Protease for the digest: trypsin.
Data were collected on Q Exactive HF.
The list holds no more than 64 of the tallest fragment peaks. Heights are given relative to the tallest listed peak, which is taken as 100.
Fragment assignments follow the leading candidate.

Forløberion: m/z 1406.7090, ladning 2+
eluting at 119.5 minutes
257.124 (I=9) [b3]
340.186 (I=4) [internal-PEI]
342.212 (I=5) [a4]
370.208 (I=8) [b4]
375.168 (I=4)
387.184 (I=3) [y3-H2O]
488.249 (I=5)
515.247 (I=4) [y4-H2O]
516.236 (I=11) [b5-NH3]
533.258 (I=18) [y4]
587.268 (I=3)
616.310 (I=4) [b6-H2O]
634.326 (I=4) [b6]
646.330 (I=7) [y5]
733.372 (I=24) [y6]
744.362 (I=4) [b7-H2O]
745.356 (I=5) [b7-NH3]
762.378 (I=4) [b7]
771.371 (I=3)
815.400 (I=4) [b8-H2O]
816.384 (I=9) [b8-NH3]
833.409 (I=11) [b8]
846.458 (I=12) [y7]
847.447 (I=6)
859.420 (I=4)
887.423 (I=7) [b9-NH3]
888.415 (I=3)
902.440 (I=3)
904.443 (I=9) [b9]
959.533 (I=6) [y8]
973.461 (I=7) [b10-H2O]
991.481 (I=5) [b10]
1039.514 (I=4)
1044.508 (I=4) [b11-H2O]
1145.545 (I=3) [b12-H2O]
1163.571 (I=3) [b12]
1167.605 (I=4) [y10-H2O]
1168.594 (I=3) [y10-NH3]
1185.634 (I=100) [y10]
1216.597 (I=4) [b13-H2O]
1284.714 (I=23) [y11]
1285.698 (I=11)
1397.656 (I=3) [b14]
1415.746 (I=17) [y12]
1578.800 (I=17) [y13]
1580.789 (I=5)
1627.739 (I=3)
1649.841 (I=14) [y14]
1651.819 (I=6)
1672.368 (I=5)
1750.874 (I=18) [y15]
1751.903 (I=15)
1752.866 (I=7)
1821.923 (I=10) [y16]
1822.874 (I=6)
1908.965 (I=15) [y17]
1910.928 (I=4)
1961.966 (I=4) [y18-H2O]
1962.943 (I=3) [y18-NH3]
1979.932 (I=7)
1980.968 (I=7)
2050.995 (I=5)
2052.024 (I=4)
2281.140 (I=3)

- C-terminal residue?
  Lysine, i.e. K.

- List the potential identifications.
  {"AANLYTQAASATAYMVPEILSIQEEK": "99%"}

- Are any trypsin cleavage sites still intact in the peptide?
  None.

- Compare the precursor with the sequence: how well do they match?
  The deviation from the calculated m/z of 1406.7073 is +1.2 ppm.

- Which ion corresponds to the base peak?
  The peak at m/z 1185.634 comes from y10, that is, the last 10 residues (PEILSIQEEK), charge 1+.